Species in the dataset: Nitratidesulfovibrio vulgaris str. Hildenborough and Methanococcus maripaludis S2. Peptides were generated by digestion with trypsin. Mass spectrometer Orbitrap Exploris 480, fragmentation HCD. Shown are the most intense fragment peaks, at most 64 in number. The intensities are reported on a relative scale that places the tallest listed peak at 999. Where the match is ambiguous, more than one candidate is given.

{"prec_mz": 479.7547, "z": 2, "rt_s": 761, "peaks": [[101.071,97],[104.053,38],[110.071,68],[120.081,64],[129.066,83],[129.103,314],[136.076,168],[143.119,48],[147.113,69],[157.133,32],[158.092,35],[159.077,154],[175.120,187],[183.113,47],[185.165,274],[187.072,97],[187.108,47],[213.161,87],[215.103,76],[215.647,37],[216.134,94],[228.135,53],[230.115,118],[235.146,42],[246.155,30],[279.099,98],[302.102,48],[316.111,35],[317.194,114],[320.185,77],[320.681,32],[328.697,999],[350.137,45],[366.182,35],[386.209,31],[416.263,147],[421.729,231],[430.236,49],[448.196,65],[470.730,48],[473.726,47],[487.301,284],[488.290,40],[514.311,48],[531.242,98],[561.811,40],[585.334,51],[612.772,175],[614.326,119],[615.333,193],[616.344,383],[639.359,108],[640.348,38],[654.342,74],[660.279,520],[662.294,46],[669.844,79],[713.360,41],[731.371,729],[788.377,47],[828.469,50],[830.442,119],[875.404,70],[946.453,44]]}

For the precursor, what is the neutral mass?
Applying (m/z − 1.00728) × 2 yields 957.495 Da.

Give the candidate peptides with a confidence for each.
GAVDEAVAAR (confidence 0.99)

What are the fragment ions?
y7 731.371, y6 616.344, y5 487.301, y1 175.120, y4 416.263, y8 830.442, y3 317.194, a2 101.071, b2 129.066, b3 228.135, y1-NH3 158.092, y2 246.155

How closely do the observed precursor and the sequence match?
Since the calculated m/z is 479.7513, the error works out to +7.2 ppm.

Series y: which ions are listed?
y1, y2, y3, y4, y5, y6, y7 and y8.

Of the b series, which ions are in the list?
b2 and b3.